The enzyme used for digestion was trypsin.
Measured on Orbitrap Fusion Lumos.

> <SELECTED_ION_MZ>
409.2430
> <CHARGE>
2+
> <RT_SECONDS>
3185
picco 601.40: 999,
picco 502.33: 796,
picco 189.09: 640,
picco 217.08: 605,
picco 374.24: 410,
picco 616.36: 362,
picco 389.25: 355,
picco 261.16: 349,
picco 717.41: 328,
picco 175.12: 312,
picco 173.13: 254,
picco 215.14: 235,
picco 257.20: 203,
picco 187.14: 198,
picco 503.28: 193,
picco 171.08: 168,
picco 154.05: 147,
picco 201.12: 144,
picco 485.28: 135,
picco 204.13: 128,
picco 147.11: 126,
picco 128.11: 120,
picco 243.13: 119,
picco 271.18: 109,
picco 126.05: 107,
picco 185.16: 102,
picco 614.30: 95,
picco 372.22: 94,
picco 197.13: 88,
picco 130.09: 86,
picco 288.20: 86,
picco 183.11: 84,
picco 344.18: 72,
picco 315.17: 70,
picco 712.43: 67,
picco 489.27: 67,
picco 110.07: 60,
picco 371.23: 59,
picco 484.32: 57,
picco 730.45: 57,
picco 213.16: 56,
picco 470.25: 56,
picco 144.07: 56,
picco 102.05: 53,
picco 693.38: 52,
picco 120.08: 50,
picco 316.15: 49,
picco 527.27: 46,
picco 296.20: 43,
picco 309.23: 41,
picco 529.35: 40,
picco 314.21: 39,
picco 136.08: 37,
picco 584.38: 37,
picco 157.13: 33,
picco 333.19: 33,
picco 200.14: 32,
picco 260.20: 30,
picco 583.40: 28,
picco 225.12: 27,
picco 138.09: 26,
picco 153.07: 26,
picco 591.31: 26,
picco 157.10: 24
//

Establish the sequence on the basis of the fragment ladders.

The precursor is at m/z 409.2430, its charge is 2+, and its neutral mass is 816.471 Da.

The y series is read from the C-terminus and starts from water plus a proton (19.018):
y1 175.12: +156.10 = R
y2 288.20: +113.08 = L/I
y3 389.25: +101.05 = T
y4 502.33: +113.08 = L/I
y5 601.40: +99.07 = V
y6 730.45: +129.05 = E
How far from the last y ion to MH+? 87.03 = S

With a proton (1.007) as the starting point, the b ladder from the N-terminus reads:
b2 217.08: +216.07 = a gap that fits D + T, or E + S (order open)
b3 316.15: +99.07 = V

We match the spectrum to SEVLTLR, calculated mass 816.471 Da. Telling L from I takes more than these masses.

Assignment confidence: high, 99%
Identified fragments: immonium E (102.05), y(1) (175.12), internal VL-CO (185.16), internal LT-CO (187.14), a(2) (189.09), internal LT-H2O (197.13), internal VL (213.16), internal LT (215.14), b(2) (217.08), y(2)-NH3 (271.18), y(2) (288.20), internal VLT-H2O (296.20), internal VLT (314.21), b(3) (316.15), y(3)-NH3 (372.22), y(3) (389.25), y(4)-H2O (484.32), y(4) (502.33), y(5)-H2O (583.40), y(5)-NH3 (584.38), y(5) (601.40), y(6)-H2O (712.43), y(6) (730.45)